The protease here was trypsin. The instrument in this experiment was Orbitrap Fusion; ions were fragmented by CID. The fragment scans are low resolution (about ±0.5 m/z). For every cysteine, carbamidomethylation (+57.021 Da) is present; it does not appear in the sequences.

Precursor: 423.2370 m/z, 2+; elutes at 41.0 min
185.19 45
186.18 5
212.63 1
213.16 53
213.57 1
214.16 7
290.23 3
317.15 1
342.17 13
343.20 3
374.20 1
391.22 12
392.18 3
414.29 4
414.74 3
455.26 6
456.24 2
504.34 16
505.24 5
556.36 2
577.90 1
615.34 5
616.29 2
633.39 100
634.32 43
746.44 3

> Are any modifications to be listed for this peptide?
No, none to report.

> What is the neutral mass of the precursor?
Mass (neutral) 844.459 Da, computed as (m/z − 1.00728) × 2.

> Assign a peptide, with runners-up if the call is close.
VIELTDR (99%)

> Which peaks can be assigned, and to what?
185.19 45 a2
186.18 5 unassigned
212.63 1 unassigned
213.16 53 b2
213.57 1 unassigned
214.16 7 unassigned
290.23 3 y2
317.15 1 unassigned
342.17 13 b3
343.20 3 unassigned
374.20 1 unassigned
391.22 12 y3
392.18 3 y3 iso1
414.29 4 precursor-H2O++
414.74 3 unassigned
455.26 6 b4
456.24 2 b4 iso1
504.34 16 y4
505.24 5 y4 iso1
556.36 2 b5
577.90 1 unassigned
615.34 5 y5-H2O
616.29 2 unassigned
633.39 100 y5
634.32 43 y5 iso1
746.44 3 y6

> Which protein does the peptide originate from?
sulfate adenylyltransferase (AB1Y20_018687, A0AB34JS56), residues 59 to 65.

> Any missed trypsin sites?
There are none.